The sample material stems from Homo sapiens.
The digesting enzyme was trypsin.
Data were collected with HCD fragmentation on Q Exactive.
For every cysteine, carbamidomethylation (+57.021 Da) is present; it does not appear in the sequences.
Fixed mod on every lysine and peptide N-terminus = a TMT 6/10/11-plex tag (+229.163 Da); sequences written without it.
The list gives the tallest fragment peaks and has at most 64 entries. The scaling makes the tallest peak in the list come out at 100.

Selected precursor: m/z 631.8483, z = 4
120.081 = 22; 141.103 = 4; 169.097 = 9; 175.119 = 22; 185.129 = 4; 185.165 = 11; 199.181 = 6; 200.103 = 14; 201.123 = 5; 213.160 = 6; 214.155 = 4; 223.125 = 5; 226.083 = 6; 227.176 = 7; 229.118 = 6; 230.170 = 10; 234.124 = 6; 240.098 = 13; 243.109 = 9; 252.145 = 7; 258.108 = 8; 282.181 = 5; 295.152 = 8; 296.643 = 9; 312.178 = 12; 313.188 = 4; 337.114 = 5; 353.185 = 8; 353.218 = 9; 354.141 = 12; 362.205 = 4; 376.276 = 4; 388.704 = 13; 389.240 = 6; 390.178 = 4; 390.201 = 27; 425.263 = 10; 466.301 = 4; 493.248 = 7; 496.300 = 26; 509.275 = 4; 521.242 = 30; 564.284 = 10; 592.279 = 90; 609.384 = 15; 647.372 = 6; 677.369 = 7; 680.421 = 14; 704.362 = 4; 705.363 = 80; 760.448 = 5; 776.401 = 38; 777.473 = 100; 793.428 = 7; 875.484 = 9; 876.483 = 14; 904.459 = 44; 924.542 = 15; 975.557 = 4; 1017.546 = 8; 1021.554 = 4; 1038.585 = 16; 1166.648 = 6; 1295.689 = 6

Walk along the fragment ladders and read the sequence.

Precursor: m/z 631.8483; charge: 4+; neutral mass: 2523.364 Da.

Reading the y ions from the C-terminus, with water plus a proton (19.018) as the start:
y1 175.119: +156.101 = R
y2 312.178: +137.059 = H
y3 425.263: +113.085 = L/I
y4 496.300: +71.037 = A
y5 609.384: +113.084 = L/I
y6 680.421: +71.037 = A
y7 777.473: +97.052 = P
y8 924.542: +147.069 = F
y9 1038.585: +114.043 = N
y10 1166.648: +128.063 = Q
y11 1295.689: +129.041 = E
What is left from the last y ion to MH+: 1228.68 = an unassigned stretch

b ions read from the N-terminal end; the starting point is a proton (1.007):
b1 390.201: +389.194 = C(+57.02) with the terminal +229.16
b2 521.242: +131.041 = M
b3 592.279: +71.037 = A
b4 705.363: +113.084 = L/I
b5 776.401: +71.038 = A
b6 904.459: +128.058 = Q
b7 1017.546: +113.087 = L/I

Given the precursor mass, the b ion at 1017.546 and the y ion at 1295.689 break bonds that are 212.14 apart: a gap that could be L/I + V

These steps get as far as CMALAQL[212.14 Da]EQNFPALALHR, leaving the gaps open. L = Leu or Ile.

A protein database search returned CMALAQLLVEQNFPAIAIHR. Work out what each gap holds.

Gap 212.14 -> LV (212.152)
Total: 2523.366 Da calculated, 2523.364 Da from the precursor.

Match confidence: almost certain
Marked peaks:
m/z 175.119: y1
m/z 312.178: y2
m/z 425.263: y3
m/z 496.300: y4
m/z 609.384: y5
m/z 680.421: y6
m/z 777.473: y7
m/z 389.240: y7(2+)
m/z 924.542: y8
m/z 1038.585: y9
m/z 1166.648: y10
m/z 1295.689: y11
m/z 390.201: b1
m/z 521.242: b2
m/z 592.279: b3
m/z 705.363: b4
m/z 776.401: b5
m/z 904.459: b6
m/z 1017.546: b7
m/z 295.152: y2-NH3
m/z 760.448: y7-NH3
m/z 1021.554: y9-NH3
m/z 362.205: a1
m/z 493.248: a2
m/z 564.284: a3
m/z 677.369: a4
m/z 141.103: int(PA-CO)
m/z 169.097: int(PA)
m/z 185.129: int(AL)
m/z 185.165: int(LV-CO)
m/z 199.181: int(LL-CO)
m/z 200.103: int(AQ)
m/z 201.123: int(VE-CO)
m/z 213.160: int(LV)
m/z 227.176: int(LL)
m/z 229.118: int(VE)
m/z 240.098: int(EQ-H2O)
m/z 243.109: int(QN)
m/z 258.108: int(EQ)
m/z 282.181: int(PAI)
m/z 313.188: int(LAQ)
m/z 353.218: int(PAIA)
m/z 390.178: int(QNF)
m/z 466.301: int(PAIAI)
m/z 120.081: imm F
m/z 230.170: cleaved tag